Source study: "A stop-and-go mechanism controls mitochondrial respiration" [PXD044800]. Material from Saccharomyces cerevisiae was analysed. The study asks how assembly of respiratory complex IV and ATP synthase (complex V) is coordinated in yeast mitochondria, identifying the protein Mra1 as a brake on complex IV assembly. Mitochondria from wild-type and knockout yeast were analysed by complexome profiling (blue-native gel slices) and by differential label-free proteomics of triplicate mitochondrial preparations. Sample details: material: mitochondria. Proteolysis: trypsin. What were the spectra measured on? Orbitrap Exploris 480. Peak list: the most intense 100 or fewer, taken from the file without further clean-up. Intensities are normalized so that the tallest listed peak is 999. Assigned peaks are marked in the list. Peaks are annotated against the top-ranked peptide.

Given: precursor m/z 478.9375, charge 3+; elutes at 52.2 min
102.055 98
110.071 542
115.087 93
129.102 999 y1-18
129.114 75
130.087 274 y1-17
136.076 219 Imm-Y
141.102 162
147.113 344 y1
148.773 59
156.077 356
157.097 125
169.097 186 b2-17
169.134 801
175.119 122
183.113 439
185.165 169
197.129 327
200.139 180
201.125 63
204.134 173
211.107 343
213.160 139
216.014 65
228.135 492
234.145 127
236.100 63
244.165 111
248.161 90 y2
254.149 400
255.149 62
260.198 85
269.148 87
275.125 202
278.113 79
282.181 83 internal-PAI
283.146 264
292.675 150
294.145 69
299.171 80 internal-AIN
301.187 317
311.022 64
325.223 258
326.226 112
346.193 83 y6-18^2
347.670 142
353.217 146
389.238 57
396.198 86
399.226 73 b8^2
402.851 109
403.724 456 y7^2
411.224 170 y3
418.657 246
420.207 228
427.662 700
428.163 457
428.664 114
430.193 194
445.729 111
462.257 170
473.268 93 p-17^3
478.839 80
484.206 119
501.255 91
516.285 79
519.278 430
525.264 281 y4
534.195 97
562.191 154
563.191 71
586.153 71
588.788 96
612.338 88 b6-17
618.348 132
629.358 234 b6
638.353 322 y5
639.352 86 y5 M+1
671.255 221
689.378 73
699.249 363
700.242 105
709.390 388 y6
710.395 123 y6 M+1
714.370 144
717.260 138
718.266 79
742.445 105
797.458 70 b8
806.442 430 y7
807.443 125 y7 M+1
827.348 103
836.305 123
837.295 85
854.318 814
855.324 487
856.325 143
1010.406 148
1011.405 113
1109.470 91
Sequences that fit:
* KGKDLSPAINYTK [very high, 99%]
Modifications: none | Intensity explained: 26% | Bond coverage: 7 of 12 | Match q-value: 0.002 | Neutral mass: 1433.791 Da